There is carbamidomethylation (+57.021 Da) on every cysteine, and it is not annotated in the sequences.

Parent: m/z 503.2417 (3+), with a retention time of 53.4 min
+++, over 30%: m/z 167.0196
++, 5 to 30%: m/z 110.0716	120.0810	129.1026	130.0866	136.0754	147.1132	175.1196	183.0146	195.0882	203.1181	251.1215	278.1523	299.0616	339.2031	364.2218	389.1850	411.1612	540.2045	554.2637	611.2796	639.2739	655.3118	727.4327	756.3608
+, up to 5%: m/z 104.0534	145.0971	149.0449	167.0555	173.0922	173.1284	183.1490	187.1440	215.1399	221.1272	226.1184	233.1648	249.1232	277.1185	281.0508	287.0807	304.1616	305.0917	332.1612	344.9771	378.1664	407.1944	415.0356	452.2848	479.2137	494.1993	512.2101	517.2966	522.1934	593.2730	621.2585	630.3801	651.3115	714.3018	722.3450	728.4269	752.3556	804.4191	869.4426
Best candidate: HGTDEVITTFEMK
Conf.: 99%
Molecular formula: C65H102N16O23S
Matched intensity: 39%
Backbone bonds with an ion: 10 of 12
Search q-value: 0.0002
Observed mass: 1506.703 Da
Explained peaks:
540.20 → b5
120.08 → immonium F
639.27 → b6
110.07 → immonium H
129.10 → y1-H2O
278.15 → y2
411.16 → b4
756.36 → y6
195.09 → b2
147.11 → y1
611.28 → a6
130.09 → y1-NH3
554.26 → y4
389.19 → y3-H2O
655.31 → y5
522.19 → b5-H2O
378.17 → TFE internal
479.21 → TTFE internal
869.44 → y7
752.36 → b7
512.21 → a5
407.19 → y3
104.05 → immonium M
621.26 → b6-H2O

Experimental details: Peptides were produced with trypsin as the protease. Instrument: Q Exactive; fragmentation: HCD.